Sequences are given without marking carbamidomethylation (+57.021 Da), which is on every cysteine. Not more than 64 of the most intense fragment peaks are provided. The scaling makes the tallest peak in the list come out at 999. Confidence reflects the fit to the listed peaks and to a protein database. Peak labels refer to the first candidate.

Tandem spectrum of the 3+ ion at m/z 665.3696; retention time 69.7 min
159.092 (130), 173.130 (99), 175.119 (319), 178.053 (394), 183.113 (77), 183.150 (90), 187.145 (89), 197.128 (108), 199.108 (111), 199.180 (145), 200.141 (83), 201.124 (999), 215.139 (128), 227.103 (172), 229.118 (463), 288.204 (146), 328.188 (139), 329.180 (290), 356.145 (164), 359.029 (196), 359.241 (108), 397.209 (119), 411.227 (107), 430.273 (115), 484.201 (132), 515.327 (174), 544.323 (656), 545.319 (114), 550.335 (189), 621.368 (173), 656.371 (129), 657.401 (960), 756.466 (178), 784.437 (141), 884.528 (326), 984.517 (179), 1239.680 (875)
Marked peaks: y1 (175.119), y2 (288.204), y3 (359.241), y4 (430.273), y5 (544.323), y6 (657.401), y7 (756.466), y8 (884.528), y11 (1239.680), b2 (229.118), b3 (328.188), b6 (656.371), b4-18 (397.209), a2 (201.124), int. VP (197.128), int. PE-28 (199.108), int. PE (227.103), int. SLQ (329.180), int. PEE (356.145), int. PEEQ (484.201)
Proposed peptides:
- DLVSLQVPEEQVLNAALR [0.99]
Molecular formula: C87H148N24O29; Cleavages seen: 12 of 17; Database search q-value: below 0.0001; Species: Homo sapiens

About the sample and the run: The sample under study is from Homo sapiens. Conditions of this sample: strain: HEK293T; material: cells; treatment: paclitaxel (mitotic arrest); time: mitosis; medium: DMEM with 10% fetal bovine serum; extract: anti-FLAG immunoprecipitation, in-gel digest. Proteins were digested with trypsin. Spectra from Q Exactive HF, fragmentation method HCD.